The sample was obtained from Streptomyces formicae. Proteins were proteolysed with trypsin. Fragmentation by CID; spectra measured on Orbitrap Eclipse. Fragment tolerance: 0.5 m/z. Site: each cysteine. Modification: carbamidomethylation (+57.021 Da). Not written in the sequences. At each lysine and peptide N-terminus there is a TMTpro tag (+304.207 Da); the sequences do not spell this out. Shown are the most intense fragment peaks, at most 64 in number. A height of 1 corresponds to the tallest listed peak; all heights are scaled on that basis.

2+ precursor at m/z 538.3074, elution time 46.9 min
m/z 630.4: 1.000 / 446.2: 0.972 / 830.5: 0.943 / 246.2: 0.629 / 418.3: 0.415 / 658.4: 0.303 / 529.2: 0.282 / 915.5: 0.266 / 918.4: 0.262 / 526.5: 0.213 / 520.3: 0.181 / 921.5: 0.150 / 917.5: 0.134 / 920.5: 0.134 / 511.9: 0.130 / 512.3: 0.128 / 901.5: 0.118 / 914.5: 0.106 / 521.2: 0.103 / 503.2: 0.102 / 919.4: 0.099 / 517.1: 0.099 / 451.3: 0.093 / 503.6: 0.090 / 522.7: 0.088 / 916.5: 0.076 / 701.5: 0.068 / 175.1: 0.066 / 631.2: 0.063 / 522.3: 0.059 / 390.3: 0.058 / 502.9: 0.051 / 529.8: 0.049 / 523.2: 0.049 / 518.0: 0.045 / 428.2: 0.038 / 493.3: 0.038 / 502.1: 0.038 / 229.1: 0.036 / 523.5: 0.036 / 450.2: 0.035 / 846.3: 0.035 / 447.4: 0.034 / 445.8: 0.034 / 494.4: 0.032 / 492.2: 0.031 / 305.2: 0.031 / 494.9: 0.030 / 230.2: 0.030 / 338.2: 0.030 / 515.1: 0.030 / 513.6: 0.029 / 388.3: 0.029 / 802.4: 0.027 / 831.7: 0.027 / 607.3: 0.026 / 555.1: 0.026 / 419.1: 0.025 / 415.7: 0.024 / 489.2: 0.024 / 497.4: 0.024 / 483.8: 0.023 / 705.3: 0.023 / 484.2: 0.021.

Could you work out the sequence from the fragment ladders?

The neutral mass of the precursor (m/z 538.3074, 2+) is 1074.600 Da.

y ladder (C-terminus first), start = water + proton (19.018):
y1 175.1: +156.1 = R
y2 246.2: +71.1 = A
y4 446.2: +200.0 = a gap that could be A + E, or L/I + S, or T + V
y6 658.4: +212.2 = a gap that could be D + P, or L/I + V
Beyond the last y ion, up to the whole peptide (MH+): 417.2 = L/I with the terminal +304.21

For the b series, read from the N-terminus and start from a proton (1.007):
b1 418.3: +417.3 = L/I with the terminal +304.21
b3 630.4: +212.1 = a gap that could be D + P, or L/I + V
b4 701.5: +71.1 = A
b5 830.5: +129.0 = E
b6 901.5: +71.0 = A
Step from the final b ion to the whole peptide (MH+ - H2O): 156.1 = R

Reading, N- to C-terminus: L<212.1>AEAR (unresolved stretches are given as masses). Each L may be isoleucine.

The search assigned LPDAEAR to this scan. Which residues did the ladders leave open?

- PD: calculated 212.080, observed 212.1
The whole peptide comes to 1074.599 Da, against 1074.600 measured.

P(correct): 99%
Peak labels: 175.1 -> y1; 229.1 -> y2-NH3; 246.2 -> y2; 390.3 -> a1; 418.3 -> b1; 419.1 -> b1 M+1; 428.2 -> y4-H2O; 446.2 -> y4; 447.4 -> y4 M+1; 497.4 -> b2-H2O; 529.2 -> p-H2O^2; 630.4 -> b3; 631.2 -> b3 M+1; 658.4 -> y6; 701.5 -> b4; 802.4 -> a5; 830.5 -> b5; 901.5 -> b6